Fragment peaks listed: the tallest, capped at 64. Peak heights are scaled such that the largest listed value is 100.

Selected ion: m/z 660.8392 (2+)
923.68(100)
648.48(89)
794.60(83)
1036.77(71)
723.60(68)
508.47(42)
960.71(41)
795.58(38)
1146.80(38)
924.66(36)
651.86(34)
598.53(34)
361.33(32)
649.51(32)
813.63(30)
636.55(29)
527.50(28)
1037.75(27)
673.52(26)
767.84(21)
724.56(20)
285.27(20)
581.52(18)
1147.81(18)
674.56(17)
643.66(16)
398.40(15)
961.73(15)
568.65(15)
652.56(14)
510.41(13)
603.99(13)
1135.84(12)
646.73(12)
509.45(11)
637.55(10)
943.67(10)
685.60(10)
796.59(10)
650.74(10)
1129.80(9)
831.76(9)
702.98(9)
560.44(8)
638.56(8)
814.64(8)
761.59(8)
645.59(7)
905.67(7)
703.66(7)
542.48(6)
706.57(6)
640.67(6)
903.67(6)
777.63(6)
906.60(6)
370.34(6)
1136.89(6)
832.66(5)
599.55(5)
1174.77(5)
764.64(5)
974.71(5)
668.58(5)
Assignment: ANVLEASQFWR - 99%
Modifications: none; Calculated mass: 1319.6622 Da; Bond coverage: 9 of 10; Order not shown by the fragments: A1-N2
Peak identities:
- 285.27: b3
- 361.33: y2
- 370.34: a4
- 398.40: b4
- 508.47: y3
- 527.50: b5
- 568.65: y9++
- 581.52: b6-NH3
- 598.53: b6
- 599.55: b6 13C
- 636.55: y4
- 637.55: y4 13C
- 651.86: prec-H2O++
- 668.58: b7-NH3
- 685.60: b7
- 706.57: y5-NH3
- 723.60: y5
- 724.56: y5 13C
- 777.63: y6-NH3
- 794.60: y6
- 795.58: y6 13C
- 813.63: b8
- 814.64: b8 13C
- 905.67: y7-H2O
- 923.68: y7
- 924.66: y7 13C
- 943.67: b9-NH3
- 960.71: b9
- 961.73: b9 13C
- 1036.77: y8
- 1037.75: y8 13C
- 1129.80: b10-NH3
- 1135.84: y9
- 1136.89: y9 13C
- 1146.80: b10
- 1147.81: b10 13C

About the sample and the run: Sampled organism(s): Selaginella moellendorffii. Peptides were generated by digestion with trypsin. Tandem mass spectra were obtained on Orbitrap Fusion Lumos. Fragments were measured at unit resolution, so match them within 0.5 m/z.